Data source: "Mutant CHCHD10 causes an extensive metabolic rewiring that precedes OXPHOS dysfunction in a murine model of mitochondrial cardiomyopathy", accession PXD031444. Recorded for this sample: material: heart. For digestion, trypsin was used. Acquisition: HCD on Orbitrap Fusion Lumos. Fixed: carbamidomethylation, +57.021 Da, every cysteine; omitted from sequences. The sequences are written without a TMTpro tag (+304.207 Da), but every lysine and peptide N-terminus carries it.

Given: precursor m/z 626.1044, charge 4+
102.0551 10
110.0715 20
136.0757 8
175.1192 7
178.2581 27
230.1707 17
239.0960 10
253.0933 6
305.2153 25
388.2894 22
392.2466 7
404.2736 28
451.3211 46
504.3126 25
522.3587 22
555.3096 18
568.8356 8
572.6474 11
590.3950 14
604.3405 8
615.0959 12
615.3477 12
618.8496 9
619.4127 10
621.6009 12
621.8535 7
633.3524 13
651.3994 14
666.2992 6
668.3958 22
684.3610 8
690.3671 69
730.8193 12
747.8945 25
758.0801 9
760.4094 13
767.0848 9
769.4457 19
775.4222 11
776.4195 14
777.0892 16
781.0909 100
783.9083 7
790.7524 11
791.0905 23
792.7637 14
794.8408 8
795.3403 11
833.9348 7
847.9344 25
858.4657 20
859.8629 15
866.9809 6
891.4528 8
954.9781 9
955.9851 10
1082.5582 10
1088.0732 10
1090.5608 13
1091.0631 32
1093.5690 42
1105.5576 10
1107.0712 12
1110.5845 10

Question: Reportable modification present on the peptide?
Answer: No.

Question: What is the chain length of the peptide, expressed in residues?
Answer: 16 residues.

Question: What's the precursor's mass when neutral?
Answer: From (m/z − 1.00728) × 4 we get 2500.388 Da.

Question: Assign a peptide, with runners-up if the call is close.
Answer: {"SYLTPVRDEEAESLRK": "99%"}

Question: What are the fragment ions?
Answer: y(1)+ = 451.3211, y(4)++ = 404.2736, y(6)++ = 504.3126, y(7)++ = 568.8356, y(8)++ = 633.3524, y(12)++ = 866.9809, b(1)+ = 392.2466, b(2)+ = 555.3096, b(3)+ = 668.3958, b(4)+ = 769.4457, b(8)++ = 618.8496, b(10)++ = 747.8945, b(12)++ = 847.9344, b(13)++ = 891.4528, b(15)+++ = 684.3610, y(2)-NH3+ = 590.3950, y(10)-NH3++ = 760.4094, y(12)-NH3++ = 858.4657, prec-H2O++++ = 621.6009, prec-NH3++++ = 621.8535, E immonium = 102.0551, Y immonium = 136.0757, intact tag = 305.2153

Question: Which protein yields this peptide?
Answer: Protein phosphatase 1 regulatory subunit 12B (Ppp1r12b, Q8BG95), residues 617 to 632.

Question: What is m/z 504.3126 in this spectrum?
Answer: m/z: 504.3126 | Ion: y(6)++ | Description: the last 6 residues (AESLRK), charge 2+

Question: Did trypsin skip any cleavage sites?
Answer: The enzyme failed to cut after R7 and R15, giving a count of 2.

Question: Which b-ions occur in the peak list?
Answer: b1, b2, b3, b4, b8, b10, b12, b13 and b15.